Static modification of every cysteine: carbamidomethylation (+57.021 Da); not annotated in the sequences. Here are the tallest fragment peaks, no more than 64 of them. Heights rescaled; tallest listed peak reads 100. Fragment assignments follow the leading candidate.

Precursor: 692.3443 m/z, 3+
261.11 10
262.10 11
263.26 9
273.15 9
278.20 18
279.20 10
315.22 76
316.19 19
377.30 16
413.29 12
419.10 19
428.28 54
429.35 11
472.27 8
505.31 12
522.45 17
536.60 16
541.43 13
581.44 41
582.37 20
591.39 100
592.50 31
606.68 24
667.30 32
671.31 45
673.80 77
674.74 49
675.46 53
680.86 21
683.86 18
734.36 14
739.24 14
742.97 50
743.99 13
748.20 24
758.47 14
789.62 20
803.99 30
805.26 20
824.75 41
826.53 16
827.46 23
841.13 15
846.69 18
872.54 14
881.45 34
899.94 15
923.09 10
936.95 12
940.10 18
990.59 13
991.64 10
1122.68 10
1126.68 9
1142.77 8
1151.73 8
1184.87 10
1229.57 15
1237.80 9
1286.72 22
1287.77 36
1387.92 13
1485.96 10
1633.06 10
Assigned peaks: 315.22 y3 | 428.28 y4 | 591.39 y5 | 789.62 y7 | 846.69 y8 | 990.59 y10 | 748.20 y14++ | 899.94 y17++ | 278.20 b2 | 377.30 b3 | 581.44 b5 | 1229.57 b11 | 1286.72 b12 | 742.97 b14++ | 824.75 b15++ | 841.13 y16-H2O++ | 261.11 b2-NH3 | 429.35 y4 isotope | 582.37 b5 isotope | 592.50 y5 isotope | 991.64 y10 isotope
Candidates, best first:
#1 YNVGFDFNQGSGVVYIPAK (confidence 0.99)
Mods: none | Elemental formula: C97H139N23O28 | Theoretical neutral mass: 2074.0160 Da | Precursor error: -2.4 ppm | Share of listed intensity explained: 43% | Backbone bonds with an ion: 9 of 18

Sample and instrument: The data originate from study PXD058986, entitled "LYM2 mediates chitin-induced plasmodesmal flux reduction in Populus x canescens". organism=Populus tremula x Populus alba. Leaf extract chitin magnetic-bead pull-down, SDS-PAGE, excised gel region in-gel trypsin digest, C18 stage tip; nanoLC on Acclaim PepMap RSLC, Orbitrap Velos Pro, data-dependent top15 CID in ion trap (MaxQuant peak lists). The sample: strain: INRA 717-1B4; material: leaf; extract: chitin bead affinity pull-down, SDS-PAGE gel slice in-gel tryptic digest. The sample was digested using trypsin. Run on LTQ Orbitrap Velos. Fragments were measured at unit resolution, so match them within 0.5 m/z.